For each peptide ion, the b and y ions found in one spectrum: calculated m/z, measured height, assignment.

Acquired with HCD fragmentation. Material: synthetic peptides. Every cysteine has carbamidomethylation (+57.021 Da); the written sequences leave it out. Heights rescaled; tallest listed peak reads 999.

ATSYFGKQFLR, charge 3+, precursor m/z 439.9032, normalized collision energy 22
573.309/999 = y9^2
623.833/300 = y10^2
448.261/130 = y7^2
173.092/120 = b2
529.793/110 = y8^2
748.446/40 = y6
435.271/30 = y3
563.330/30 = y4
895.515/30 = y7
374.727/20 = y6^2
175.119/10 = y1

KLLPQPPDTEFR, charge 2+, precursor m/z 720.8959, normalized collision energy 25
1086.521/999 = y9
355.270/539 = b3
861.410/460 = y7
543.764/300 = y9^2
600.306/280 = y10^2
580.382/170 = b5
322.187/150 = y2
552.278/140 = y4
431.209/100 = y7^2
889.514/90 = b8
1119.604/80 = b10
1199.605/80 = y10
175.119/40 = y1
242.186/40 = b2
764.357/40 = y6
989.469/40 = y8
1312.690/40 = y11
452.323/10 = b4
656.848/10 = y11^2
1266.673/10 = b11

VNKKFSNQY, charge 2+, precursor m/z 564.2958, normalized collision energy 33
914.473/999 = y7
514.762/919 = y8^2
786.378/839 = y6
182.081/719 = y1
214.119/719 = b2
473.759/509 = b8^2
617.377/420 = b5
818.452/410 = b7
1028.516/370 = y8
409.730/340 = b7^2
310.140/320 = y2
704.409/260 = b6
946.510/230 = b8
342.214/150 = b3
470.309/130 = b4
457.740/100 = y7^2

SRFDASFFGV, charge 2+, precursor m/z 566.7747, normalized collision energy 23
811.373/999 = b7
958.442/859 = b8
175.108/579 = y2
1015.463/340 = b9
322.176/310 = y3
664.305/150 = b6
118.086/120 = y1
508.235/110 = b9^2
479.725/90 = b8^2
577.273/60 = b5
406.190/50 = b7^2
469.245/40 = y4
506.236/30 = b4
556.277/20 = y5
244.140/10 = b2

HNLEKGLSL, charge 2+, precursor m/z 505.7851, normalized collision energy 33
110.071/999 = H immonium
252.109/410 = b2
219.134/380 = y2
494.236/210 = b4
873.504/180 = y8
517.334/150 = y5
679.352/150 = b6
396.722/130 = b7^2
365.193/120 = b3
759.461/120 = y7
132.102/110 = y1
792.436/110 = b7
622.331/100 = b5
440.238/90 = b8^2
646.377/90 = y6
340.180/70 = b6^2
879.468/20 = b8
311.669/10 = b5^2
332.218/10 = y3

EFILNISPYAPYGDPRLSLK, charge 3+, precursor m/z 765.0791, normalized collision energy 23
782.412/999 = y14^2
895.975/480 = y16^2
738.896/420 = y13^2
952.517/390 = y17^2
838.954/290 = y15^2
277.118/240 = b2
390.202/220 = b3
713.467/110 = y6
730.413/100 = b6
1009.060/100 = y18^2
573.319/90 = y10^2
617.329/80 = b5
1145.631/80 = y10
357.237/60 = y6^2
503.286/60 = b4
608.838/30 = y11^2
690.370/20 = y12^2
817.445/20 = b7
1476.785/10 = y13